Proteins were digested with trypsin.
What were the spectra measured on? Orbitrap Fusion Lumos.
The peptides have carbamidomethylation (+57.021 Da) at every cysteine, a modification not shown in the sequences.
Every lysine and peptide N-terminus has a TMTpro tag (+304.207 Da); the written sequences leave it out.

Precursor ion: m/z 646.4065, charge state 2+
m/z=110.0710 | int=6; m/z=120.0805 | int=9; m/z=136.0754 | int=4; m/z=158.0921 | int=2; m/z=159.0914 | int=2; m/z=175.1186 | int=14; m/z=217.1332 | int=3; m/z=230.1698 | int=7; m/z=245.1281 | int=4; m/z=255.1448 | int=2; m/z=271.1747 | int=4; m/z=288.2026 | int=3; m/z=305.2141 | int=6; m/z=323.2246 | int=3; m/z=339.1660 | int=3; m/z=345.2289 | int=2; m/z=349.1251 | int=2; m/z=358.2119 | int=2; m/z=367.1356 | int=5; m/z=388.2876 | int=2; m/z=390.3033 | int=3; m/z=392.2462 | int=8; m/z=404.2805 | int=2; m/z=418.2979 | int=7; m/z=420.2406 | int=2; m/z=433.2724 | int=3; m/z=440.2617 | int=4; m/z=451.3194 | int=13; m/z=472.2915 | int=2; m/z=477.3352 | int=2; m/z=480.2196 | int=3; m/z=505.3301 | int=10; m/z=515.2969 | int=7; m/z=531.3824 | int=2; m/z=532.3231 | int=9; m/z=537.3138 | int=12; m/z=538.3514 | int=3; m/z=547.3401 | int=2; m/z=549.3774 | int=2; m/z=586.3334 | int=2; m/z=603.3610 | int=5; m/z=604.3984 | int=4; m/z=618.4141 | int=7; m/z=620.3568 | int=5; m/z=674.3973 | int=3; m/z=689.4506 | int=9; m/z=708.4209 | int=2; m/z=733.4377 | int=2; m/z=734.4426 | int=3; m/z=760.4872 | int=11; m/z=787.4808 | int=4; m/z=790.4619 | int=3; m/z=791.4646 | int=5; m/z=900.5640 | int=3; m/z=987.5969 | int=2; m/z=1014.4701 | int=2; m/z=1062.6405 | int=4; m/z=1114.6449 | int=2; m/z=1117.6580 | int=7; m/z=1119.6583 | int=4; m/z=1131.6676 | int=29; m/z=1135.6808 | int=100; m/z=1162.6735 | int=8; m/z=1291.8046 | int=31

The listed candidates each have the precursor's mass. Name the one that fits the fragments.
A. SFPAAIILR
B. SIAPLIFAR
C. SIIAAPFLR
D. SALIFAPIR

SIIAAPFLR, listed as C.

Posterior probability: 99%
Assignments: F immonium 120.08 | y1-17 158.09 | y1 175.12 | y2-17 271.17 | y2 288.20 | cleaved tag 305.21 | PFL internal 358.21 | b1 392.25 | a2 477.34 | b2 505.33 | y4-17 515.30 | y4 532.32 | y5-17 586.33 | y5 603.36 | b3 618.41 | y6 674.40 | b4 689.45 | b5 760.49 | y7 787.48 | y8 900.56 | parent 1291.80